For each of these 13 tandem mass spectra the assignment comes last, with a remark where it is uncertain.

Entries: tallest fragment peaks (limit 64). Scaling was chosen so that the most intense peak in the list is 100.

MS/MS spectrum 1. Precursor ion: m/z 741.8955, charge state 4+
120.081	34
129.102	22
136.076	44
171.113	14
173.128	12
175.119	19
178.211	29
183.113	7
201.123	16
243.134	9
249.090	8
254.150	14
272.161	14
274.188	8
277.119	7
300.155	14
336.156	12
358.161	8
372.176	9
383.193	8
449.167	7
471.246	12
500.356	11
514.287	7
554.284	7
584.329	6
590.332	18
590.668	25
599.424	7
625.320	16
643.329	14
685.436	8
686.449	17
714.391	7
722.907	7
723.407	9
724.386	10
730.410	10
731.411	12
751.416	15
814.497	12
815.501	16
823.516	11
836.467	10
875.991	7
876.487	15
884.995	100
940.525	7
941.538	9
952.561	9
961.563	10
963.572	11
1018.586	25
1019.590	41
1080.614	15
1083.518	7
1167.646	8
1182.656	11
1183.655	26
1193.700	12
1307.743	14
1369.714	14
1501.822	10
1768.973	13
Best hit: LSN[+0.9840]GFEVTAYIPGIGHNLQEHSVVLIR
Confidence: secure
Next best: -
Assignments: 120.081 Imm-F | 136.076 Imm-Y | 171.113 internal GI | 173.128 a2 | 175.119 y1 | 183.113 b2-H2O | 201.123 b2 | 254.150 internal VTA-H2O | 272.161 internal VTA | 277.119 internal FE | 336.156 internal TAY | 449.167 internal N[+0.9840]GFE | 500.356 y4 | 590.332 y16³⁺ | 590.668 y16³⁺ iso1 | 599.424 y5 | 714.391 y12-NH3²⁺ | 722.907 y12²⁺ | 723.407 y12²⁺ iso1 | 751.416 y13²⁺ | 823.516 y7 | 836.467 y15²⁺ | 875.991 y16-H2O²⁺ | 876.487 y16-NH3²⁺ | 884.995 y16²⁺ | 941.538 y17²⁺ | 952.561 y8 | 1080.614 y9 | 1193.700 y10 | 1307.743 y11 | 1501.822 y13 | 1768.973 y16

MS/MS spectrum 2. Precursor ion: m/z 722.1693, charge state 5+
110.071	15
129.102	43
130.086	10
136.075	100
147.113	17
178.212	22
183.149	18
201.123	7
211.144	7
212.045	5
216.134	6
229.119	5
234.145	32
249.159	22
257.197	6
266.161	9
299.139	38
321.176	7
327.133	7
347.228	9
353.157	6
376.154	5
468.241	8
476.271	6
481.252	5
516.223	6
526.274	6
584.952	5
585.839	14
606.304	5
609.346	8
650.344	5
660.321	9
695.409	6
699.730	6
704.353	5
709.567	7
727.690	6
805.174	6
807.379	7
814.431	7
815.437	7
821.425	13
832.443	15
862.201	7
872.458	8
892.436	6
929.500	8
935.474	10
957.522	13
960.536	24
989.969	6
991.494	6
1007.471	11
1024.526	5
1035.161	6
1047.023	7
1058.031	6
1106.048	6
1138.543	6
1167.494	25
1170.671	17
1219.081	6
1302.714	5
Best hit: no reliable match

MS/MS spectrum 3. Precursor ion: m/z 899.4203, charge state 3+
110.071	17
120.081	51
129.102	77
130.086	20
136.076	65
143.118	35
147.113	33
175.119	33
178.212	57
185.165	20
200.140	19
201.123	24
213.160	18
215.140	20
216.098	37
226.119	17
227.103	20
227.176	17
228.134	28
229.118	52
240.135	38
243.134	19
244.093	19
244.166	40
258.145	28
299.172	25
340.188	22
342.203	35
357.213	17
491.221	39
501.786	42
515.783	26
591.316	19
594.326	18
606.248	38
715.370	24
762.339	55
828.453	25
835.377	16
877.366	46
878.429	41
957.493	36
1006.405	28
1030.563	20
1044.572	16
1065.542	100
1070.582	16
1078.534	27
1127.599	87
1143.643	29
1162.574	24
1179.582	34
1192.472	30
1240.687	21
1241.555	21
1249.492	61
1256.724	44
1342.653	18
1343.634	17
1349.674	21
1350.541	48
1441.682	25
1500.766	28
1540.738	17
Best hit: no confident match

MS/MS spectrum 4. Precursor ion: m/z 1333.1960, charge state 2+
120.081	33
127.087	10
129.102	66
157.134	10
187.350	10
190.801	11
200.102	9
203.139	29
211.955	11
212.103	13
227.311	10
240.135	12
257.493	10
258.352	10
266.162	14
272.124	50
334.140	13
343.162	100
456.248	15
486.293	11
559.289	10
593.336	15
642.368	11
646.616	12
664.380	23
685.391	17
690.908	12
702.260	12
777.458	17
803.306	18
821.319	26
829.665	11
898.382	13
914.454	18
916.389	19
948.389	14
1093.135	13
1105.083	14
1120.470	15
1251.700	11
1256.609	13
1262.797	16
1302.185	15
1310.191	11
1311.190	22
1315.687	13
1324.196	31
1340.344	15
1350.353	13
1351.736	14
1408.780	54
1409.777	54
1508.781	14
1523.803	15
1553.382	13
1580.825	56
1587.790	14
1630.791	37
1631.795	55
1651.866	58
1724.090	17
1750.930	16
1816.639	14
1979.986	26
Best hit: no confident match

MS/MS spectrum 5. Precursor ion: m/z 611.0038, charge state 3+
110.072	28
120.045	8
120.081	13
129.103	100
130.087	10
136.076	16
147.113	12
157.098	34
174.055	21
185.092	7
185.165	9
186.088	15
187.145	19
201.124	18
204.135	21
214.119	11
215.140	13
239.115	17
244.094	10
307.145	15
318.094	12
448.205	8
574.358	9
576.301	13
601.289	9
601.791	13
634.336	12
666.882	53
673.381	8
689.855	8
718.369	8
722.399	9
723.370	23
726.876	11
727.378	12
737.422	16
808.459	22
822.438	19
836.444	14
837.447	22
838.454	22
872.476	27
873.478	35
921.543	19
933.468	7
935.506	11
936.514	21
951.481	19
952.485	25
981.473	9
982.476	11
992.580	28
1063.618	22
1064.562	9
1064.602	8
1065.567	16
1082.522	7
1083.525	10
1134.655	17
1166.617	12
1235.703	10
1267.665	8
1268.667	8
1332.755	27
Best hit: [+42.0106]-IVNEPTAAALAYGIEKK isolated at M+1
Confidence: uncertain
Next best: [+42.0106]-IVN[+0.9840]EPTAAALAYGIEKK (outside chance)
Deamidation and a 13C precursor both add about 1 Da.
Assignments (best match): 129.103 y1-H2O | 130.087 y1-NH3 | 136.076 Imm-Y | 147.113 y1 | 214.119 internal AAA | 574.358 y5 | 666.882 y13²⁺ | 722.399 y14-H2O²⁺ | 737.422 y6 | 808.459 y7 | 921.543 y8 | 992.580 y9 | 1063.618 y10 | 1134.655 y11 | 1235.703 y12 | 1332.755 y13

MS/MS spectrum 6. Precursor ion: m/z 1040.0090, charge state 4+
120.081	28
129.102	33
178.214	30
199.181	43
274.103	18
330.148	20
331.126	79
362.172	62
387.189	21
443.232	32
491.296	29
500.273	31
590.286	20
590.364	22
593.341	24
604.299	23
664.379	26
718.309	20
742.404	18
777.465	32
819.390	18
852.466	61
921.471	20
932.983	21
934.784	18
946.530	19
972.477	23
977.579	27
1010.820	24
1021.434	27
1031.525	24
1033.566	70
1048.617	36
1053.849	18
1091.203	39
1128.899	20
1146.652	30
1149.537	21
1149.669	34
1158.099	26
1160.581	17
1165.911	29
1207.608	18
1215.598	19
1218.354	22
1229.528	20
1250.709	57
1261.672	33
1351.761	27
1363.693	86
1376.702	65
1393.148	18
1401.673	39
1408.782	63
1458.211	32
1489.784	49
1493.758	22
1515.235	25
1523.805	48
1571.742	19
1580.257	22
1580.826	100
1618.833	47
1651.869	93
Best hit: no peptide assigned

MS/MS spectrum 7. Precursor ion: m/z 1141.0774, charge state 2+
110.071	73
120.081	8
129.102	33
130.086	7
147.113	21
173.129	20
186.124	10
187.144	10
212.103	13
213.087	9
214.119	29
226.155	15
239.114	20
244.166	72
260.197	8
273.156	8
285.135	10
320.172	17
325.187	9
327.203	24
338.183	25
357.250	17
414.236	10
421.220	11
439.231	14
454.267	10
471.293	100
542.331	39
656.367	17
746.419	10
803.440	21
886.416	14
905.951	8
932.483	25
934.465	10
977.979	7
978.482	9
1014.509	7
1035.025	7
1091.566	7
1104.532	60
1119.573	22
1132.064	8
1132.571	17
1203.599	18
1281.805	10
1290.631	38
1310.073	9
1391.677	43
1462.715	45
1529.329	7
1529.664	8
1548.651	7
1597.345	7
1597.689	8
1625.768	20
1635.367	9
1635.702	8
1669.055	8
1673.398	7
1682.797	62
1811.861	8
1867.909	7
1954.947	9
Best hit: [+42.0106]-GILSGKGYATSVGDEGGFAPNLK isolated at M+1
Confidence: secure
Next best: -
Assignments: 120.081 Imm-F | 129.102 y1-H2O | 130.086 y1-NH3 | 147.113 y1 | 186.124 internal GK | 212.103 internal PN | 260.197 y2 | 273.156 internal SGK | 325.187 internal PNL | 454.267 y4-NH3 | 471.293 y4 | 542.331 y5 | 746.419 y7 | 803.440 y8 | 905.951 y18²⁺ | 932.483 y9 | 934.465 y19²⁺ | 977.979 y20²⁺ | 978.482 y20²⁺ iso1 | 1104.532 y11 | 1132.064 prec-NH3²⁺ | 1132.571 prec-NH3²⁺ iso1 | 1203.599 y12 | 1290.631 y13 | 1391.677 y14 | 1462.715 y15 | 1625.768 y16 | 1682.797 y17 | 1867.909 y19 | 1954.947 y20

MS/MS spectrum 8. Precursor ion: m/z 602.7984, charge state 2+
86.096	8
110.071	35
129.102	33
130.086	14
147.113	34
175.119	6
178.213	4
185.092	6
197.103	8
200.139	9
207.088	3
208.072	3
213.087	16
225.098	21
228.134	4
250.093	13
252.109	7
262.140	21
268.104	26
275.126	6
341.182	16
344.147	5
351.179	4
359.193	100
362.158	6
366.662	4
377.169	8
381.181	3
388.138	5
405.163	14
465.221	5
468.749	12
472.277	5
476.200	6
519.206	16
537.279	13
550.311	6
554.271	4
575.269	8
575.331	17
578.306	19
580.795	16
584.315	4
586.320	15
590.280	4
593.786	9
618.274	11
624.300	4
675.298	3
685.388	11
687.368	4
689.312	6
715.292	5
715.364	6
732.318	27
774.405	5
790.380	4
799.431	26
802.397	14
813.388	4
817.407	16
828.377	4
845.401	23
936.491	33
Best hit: unknown

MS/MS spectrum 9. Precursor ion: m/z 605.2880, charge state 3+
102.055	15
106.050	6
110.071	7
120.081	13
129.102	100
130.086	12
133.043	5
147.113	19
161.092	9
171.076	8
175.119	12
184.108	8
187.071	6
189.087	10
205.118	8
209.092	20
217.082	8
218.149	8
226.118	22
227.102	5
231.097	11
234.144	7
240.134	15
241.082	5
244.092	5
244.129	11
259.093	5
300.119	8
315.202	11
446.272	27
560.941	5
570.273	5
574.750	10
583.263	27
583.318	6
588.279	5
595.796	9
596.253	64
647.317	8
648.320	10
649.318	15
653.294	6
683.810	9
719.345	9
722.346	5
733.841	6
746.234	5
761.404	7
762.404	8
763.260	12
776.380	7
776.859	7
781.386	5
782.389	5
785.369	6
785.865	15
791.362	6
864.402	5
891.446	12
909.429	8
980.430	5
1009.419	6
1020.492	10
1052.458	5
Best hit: unidentified

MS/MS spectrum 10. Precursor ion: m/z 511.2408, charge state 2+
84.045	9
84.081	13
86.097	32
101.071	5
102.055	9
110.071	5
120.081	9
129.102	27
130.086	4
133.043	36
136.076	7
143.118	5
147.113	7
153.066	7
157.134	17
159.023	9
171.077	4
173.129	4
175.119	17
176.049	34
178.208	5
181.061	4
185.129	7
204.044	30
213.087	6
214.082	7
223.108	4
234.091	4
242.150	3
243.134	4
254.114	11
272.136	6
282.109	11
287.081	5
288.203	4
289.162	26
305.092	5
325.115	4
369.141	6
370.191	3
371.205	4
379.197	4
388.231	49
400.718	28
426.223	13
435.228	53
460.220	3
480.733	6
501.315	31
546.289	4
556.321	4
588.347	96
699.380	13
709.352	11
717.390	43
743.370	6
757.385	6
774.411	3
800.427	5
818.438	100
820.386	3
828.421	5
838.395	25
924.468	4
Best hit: [+42.0106]-C[+57.0215]TESLVNR isolated at M+1
Confidence: probable
Next best: -
Assignments: 84.045 Imm-E-H2O | 86.097 Imm-L/I | 102.055 Imm-E | 133.043 Imm-C(cam) | 175.119 y1 | 272.136 y2-NH3 | 289.162 y2 | 371.205 y3-NH3 | 388.231 y3 | 400.718 y7-H2O²⁺ | 501.315 y4 | 588.347 y5 | 699.380 y6-H2O | 717.390 y6 | 800.427 y7-H2O | 818.438 y7

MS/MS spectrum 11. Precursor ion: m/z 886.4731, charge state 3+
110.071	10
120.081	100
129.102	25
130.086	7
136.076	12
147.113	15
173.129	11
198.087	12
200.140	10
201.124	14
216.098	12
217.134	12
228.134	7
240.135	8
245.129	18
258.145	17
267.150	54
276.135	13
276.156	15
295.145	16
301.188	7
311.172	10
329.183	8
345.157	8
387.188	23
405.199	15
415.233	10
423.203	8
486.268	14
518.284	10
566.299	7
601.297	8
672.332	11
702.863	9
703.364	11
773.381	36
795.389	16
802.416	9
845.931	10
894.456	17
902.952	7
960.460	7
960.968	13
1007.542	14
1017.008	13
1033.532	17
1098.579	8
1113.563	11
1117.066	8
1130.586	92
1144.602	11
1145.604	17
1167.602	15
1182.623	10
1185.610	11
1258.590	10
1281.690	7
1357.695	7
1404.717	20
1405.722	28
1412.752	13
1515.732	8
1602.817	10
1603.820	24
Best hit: none found

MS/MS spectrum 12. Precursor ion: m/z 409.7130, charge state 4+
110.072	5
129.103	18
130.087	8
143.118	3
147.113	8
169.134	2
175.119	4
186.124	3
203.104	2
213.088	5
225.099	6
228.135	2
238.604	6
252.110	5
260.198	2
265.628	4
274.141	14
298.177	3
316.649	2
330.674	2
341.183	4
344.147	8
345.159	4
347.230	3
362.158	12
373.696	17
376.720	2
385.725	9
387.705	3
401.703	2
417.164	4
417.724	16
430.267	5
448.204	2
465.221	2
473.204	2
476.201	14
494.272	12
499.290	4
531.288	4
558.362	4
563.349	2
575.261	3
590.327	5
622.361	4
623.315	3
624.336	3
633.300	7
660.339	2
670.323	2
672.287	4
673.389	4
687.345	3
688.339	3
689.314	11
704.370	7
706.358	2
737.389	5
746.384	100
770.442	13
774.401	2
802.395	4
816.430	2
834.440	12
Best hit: SHHNVGGLPDKM[+15.9949]SLK
Confidence: secure
Next best: -
Assignments: 110.072 Imm-H | 129.103 y1-H2O | 130.087 y1-NH3 | 147.113 y1 | 225.099 b2 | 228.135 internal GGL | 238.604 b4²⁺ | 260.198 y2 | 316.649 b6²⁺ | 341.183 internal PDK | 344.147 b3-H2O | 345.159 b7²⁺ | 347.230 y3 | 362.158 b3 | 385.725 y7-CH4SO²⁺ | 401.703 b8²⁺ | 417.724 y7²⁺ | 430.267 y4-CH4SO | 448.204 a4 | 476.201 b4 | 499.290 y10-CH4SO²⁺ | 531.288 y10²⁺ | 558.362 y5-CH4SO | 622.361 y5 | 672.287 b7-NH3 | 673.389 y6-CH4SO | 688.339 internal PDKM[+15.9949]SL | 689.314 b7 | 737.389 y6 | 770.442 y7-CH4SO | 774.401 a8 | 802.395 b8 | 816.430 y7-H2O | 834.440 y7

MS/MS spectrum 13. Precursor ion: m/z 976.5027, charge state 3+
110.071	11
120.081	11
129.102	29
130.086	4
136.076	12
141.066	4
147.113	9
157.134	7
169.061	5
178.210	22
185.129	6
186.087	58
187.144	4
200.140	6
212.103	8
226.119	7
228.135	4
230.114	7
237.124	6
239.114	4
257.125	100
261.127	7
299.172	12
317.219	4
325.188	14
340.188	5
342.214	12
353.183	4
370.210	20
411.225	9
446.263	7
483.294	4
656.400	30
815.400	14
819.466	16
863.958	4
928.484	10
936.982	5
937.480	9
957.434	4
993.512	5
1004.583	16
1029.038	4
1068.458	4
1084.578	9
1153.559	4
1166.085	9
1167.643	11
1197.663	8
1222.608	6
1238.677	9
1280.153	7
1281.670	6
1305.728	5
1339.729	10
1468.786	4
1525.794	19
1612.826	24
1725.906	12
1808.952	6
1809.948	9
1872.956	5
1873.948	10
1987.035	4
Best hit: ANAILNGTDAIM[+15.9949]LSGETAYGKYPIEAVK isolated at M+1
Confidence: secure
Next best: -
Assignments: 129.102 y1-H2O | 130.086 y1-NH3 | 136.076 Imm-Y | 147.113 y1 | 157.134 internal AI-CO | 169.061 b2-NH3 | 185.129 internal AI | 186.087 b2 | 200.140 internal LN-CO | 228.135 internal LN | 239.114 b3-H2O | 257.125 b3 | 261.127 internal IM[+15.9949] | 299.172 internal NAI | 317.219 y3 | 340.188 internal PIE | 342.214 a4 | 353.183 b4-NH3 | 370.210 b4 | 411.225 internal PIEA | 446.263 y4 | 483.294 b5 | 656.400 y6 | 819.466 y7 | 936.982 y17²⁺ | 937.480 y17²⁺ iso1 | 993.512 y18²⁺ | 1004.583 y9 | 1029.038 y19²⁺ | 1167.643 y10 | 1222.608 y23²⁺ | 1238.677 y11 | 1339.729 y12 | 1468.786 y13 | 1525.794 y14 | 1612.826 y15 | 1725.906 y16 | 1808.952 y17-CH4SO | 1809.948 y17-CH4SO iso1 | 1872.956 y17 | 1873.948 y17 iso1

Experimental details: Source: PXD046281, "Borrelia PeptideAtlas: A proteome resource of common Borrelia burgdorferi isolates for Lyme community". Source organism: Borreliella burgdorferi. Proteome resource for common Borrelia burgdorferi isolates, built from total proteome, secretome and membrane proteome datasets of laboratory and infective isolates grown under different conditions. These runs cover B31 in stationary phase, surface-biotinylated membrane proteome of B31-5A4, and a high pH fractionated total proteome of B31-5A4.